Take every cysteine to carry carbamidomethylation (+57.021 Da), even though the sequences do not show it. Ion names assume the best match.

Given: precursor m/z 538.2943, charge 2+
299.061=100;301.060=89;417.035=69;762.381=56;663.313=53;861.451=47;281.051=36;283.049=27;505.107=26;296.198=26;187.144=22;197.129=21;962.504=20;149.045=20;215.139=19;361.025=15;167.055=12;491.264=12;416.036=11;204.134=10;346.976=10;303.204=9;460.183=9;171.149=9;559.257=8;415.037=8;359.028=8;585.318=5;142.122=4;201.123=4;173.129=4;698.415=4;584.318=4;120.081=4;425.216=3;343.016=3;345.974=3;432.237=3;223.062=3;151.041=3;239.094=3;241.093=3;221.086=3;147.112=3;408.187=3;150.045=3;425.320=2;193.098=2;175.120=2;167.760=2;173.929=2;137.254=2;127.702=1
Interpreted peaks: y1 147.112, a2 187.144, b2-H2O 197.129, y2 204.134, b2 215.139, b3-H2O 296.198, y3 303.204, y5 491.264, b6 585.318, y7 663.313, y8 762.381, y9 861.451, y10 962.504
Putative peptide: ITVVGDGMVGK - confident, 99%
Molecular formula: C46H82N12O15S
Calculated monoisotopic mass: 1074.5743 Da
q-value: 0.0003
Precursor neutral mass: 1074.574 Da
Residues whose order the peaks leave open: G5-D6, G7-M8

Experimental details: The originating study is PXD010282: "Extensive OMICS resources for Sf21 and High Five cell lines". The study's record names Spodoptera frugiperda and Trichoplusia ni. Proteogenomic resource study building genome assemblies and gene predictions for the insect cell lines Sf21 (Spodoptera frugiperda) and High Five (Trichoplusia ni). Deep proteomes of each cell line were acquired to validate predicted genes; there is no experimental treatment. Enzymatic digestion was performed using trypsin. Fragment peaks have been charge-reduced to 1+ wherever their charge could be determined.